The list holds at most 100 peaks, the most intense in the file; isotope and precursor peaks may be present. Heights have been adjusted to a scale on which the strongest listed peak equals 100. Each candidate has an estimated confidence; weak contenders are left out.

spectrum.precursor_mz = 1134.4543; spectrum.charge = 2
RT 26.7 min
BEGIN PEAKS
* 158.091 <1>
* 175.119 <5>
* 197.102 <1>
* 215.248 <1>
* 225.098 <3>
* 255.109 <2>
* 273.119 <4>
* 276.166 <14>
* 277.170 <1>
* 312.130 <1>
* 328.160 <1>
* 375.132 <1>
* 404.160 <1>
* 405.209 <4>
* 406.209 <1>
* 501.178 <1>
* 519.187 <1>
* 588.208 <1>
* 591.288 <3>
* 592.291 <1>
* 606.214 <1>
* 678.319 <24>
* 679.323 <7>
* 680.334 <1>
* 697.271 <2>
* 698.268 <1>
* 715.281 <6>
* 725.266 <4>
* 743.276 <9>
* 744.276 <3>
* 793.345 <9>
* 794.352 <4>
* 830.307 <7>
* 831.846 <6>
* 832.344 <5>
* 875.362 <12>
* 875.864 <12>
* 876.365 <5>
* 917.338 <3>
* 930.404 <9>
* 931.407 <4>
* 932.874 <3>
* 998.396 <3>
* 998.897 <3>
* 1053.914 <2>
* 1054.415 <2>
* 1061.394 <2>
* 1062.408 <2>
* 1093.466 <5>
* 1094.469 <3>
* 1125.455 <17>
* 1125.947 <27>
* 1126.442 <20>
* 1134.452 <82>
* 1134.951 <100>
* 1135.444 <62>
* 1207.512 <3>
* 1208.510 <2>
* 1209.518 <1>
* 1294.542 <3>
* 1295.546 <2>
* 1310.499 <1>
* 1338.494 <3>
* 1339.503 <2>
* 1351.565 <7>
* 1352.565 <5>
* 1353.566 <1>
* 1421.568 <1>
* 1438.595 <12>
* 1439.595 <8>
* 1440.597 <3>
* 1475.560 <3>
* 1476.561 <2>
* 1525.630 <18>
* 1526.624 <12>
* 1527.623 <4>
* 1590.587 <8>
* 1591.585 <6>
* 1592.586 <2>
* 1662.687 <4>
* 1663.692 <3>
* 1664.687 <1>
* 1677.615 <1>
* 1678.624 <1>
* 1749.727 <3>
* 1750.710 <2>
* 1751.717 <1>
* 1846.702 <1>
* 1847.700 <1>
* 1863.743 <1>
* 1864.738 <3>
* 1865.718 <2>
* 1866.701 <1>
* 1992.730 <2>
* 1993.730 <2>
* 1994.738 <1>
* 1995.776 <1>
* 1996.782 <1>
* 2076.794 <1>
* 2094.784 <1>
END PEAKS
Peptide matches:
  GSQMDSHSSGSNYHDSWETR [confident]
Modified residues: none
Theoretical neutral mass: 2266.8934 Da
Precursor error: +0.3 ppm
Backbone bonds with an ion: 17 of 19
Protein: Zinc finger CCCH domain-containing protein 13 (Zc3h13, E9Q784)
Organism: Mus musculus
Explained peaks: 158.09: y1-NH3; 175.12: y1; 197.10: internal SH-CO; 225.10: internal SH; 255.11: b3-H2O; 273.12: b3; 276.17: y2; 277.17: y2 isotope; 312.13: internal SHS; 375.13: internal QMD; 404.16: b4; 405.21: y3; 406.21: y3 isotope; 501.18: b5-H2O; 519.19: b5; 588.21: b6-H2O; 591.29: y4; 592.29: y4 isotope; 606.21: b6; 678.32: y5; 679.32: y5 isotope; 715.28: a7; 725.27: b7-H2O; 743.28: b7; 744.28: b7 isotope; 793.35: y6; 794.35: y6 isotope; 830.31: b8; 831.85: y14++; 832.34: y14++ isotope; 875.36: y15++; 875.86: y15++ isotope; 876.37: y15++ 2nd isotope; 917.34: b9; 930.40: y7; 931.41: y7 isotope; 932.87: y16++; 998.40: y17++; 998.90: y17++ isotope; 1053.91: y18-NH3++; 1054.42: y18-NH3++ isotope; 1061.39: b11; 1093.47: y8; 1094.47: y8 isotope; 1125.46: precursor-H2O++; 1125.95: precursor-NH3++; 1126.44: precursor-NH3++ isotope; 1134.45: precursor++; 1134.95: precursor++ isotope; 1135.44: precursor++ 2nd isotope; 1207.51: y9; 1208.51: y9 isotope; 1209.52: y9 2nd isotope; 1294.54: y10; 1295.55: y10 isotope; 1310.50: a13; 1338.49: b13; 1339.50: b13 isotope; 1351.57: y11; 1352.57: y11 isotope; 1353.57: y11 2nd isotope; 1421.57: y12-NH3; 1438.60: y12; 1439.60: y12 isotope; 1440.60: y12 2nd isotope; 1475.56: b14; 1476.56: b14 isotope; 1525.63: y13; 1526.62: y13 isotope; 1527.62: y13 2nd isotope; 1590.59: b15; 1591.59: b15 isotope; 1592.59: b15 2nd isotope; 1662.69: y14; 1663.69: y14 isotope; 1664.69: y14 2nd isotope; 1677.62: b16; 1678.62: b16 isotope; 1749.73: y15; 1864.74: y16; 1992.73: b18; 1993.73: b18 isotope; 1994.74: b18 2nd isotope; 1995.78: y17; 1996.78: y17 isotope

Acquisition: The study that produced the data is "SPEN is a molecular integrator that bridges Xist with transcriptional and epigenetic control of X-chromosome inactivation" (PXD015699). The material is from Mus musculus. Nuclear extracts from 50 million cells, sonication and Benzonase digestion, overnight GFP-trap magnetic agarose immunoprecipitation, five washes. Digested with trypsin. The spectra come from Q Exactive HF-X, and fragmentation was by HCD.